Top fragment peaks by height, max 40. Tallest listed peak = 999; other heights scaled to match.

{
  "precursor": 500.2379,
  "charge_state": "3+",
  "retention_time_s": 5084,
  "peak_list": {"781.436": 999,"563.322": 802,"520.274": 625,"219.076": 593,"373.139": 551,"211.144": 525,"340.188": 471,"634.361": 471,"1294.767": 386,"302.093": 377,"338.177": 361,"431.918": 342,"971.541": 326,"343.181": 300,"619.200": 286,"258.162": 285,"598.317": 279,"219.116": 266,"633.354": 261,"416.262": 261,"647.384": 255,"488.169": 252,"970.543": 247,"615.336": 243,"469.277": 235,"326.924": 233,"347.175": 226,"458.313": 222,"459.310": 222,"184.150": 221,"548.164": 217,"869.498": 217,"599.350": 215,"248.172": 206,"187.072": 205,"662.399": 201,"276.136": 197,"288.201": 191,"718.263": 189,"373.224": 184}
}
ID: DMDADAVFAFQLR
Chance of being right: 99%
Chemical formula: C66H99N17O21S; Monoisotopic mass: 1497.6922 Da; Explained intensity: 31%
Fragment annotation:
y6 781.436
y4 563.322
a2 219.076
y5 634.361
b6 619.200
y3 416.262
b5 548.164
y2 288.201
b7 718.263

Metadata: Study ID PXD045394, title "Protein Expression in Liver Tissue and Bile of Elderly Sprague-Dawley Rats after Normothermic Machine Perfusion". organism=Rattus norvegicus. Conditions of this sample: strain: Sprague-Dawley; material: liver tissue. Digestion was done with trypsin. Source instrument: impact II.